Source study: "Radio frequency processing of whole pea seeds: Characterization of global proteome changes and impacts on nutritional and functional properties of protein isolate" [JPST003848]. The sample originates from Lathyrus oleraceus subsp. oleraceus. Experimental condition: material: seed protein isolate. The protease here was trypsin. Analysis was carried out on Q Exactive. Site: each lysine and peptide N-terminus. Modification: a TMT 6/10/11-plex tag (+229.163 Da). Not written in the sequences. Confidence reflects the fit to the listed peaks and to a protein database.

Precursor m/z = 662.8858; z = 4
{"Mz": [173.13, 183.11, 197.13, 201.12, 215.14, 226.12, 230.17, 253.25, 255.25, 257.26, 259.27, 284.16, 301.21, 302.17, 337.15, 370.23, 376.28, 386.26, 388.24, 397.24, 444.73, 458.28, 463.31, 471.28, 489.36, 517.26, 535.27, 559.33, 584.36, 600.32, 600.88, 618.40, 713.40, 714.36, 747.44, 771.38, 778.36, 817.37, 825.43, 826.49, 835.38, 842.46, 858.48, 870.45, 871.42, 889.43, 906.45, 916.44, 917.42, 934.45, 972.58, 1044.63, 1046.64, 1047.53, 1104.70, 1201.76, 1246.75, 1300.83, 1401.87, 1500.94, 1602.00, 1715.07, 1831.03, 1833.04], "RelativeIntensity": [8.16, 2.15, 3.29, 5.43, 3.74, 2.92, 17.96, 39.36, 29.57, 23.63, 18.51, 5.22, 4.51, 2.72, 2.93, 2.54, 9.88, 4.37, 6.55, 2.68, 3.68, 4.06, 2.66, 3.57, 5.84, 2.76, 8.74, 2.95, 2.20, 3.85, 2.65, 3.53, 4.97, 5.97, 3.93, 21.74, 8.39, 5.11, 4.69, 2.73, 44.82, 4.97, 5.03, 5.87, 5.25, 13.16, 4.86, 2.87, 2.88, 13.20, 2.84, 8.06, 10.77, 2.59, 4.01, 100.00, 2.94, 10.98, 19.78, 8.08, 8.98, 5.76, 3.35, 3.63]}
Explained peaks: 173.13 [internal-TV-CO], 183.11 [internal-TV-H2O], 197.13 [internal-VP], 201.12 [internal-TV], 215.14 [internal-LT], 230.17 [whole tag], 284.16 [internal-TVT-H2O], 301.21 [b1], 302.17 [internal-TVT], 370.23 [b2-H2O], 376.28 [y1], 388.24 [b2], 397.24 [internal-VTVP], 471.28 [b3-CH4SO], 489.36 [y2], 517.26 [b3-H2O], 535.27 [b3], 584.36 [internal-PKE], 600.32 [b4-CH4SO], 618.40 [y3], 713.40 [internal-PKEE], 714.36 [b5-CH4SO], 747.44 [y4], 771.38 [b6-CH4SO], 778.36 [b5], 817.37 [b6-H2O], 826.49 [internal-PKEEI], 835.38 [b6], 870.45 [b7-CH4SO], 906.45 [a7], 916.44 [b7-H2O], 917.42 [b7-NH3], 934.45 [b7], 1047.53 [b8], 1104.70 [y5], 1201.76 [y6], 1300.83 [y7], 1401.87 [y8], 1500.94 [y9], 1602.00 [y10], 1715.07 [y11]
Ranking:
  ASM[+15.9949]ENGVLTVTVPKEEIK 0.99
Chemical formula: C108[13C]12H205N24[15N]3O36S | Error: +2.5 ppm | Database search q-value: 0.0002 | Precursor neutral mass: 2647.514 Da